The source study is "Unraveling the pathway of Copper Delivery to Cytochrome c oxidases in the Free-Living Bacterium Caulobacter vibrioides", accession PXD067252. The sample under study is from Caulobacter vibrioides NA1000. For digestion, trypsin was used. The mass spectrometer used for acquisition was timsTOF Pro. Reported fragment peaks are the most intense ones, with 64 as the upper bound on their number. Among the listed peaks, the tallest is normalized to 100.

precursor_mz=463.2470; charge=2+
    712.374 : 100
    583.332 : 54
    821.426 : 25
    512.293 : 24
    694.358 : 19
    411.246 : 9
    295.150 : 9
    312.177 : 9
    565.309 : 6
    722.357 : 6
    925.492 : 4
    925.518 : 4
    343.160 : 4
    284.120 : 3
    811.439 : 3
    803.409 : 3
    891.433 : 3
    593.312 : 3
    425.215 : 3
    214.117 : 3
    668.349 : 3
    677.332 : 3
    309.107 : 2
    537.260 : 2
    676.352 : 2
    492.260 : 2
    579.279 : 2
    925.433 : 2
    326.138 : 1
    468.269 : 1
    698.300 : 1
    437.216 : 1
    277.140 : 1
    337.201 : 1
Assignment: NVEATVHR, high
Modifications: none; Elemental formula: C38H64N14O13; Monoisotopic mass: 924.4777 Da; Matched intensity: 74%; Measured neutral mass: 924.479 Da; Residues whose order the peaks leave open: H7-R8
Peak identities: y(2) 312.18 | y(3) 411.25 | y(4) 512.29 | y(5) 583.33 | y(6) 712.37 | y(7) 811.44 | b(2) 214.12 | b(3) 343.16 | y(2)-NH3 295.15 | y(6)-H2O 694.36 | b(3)-NH3 326.14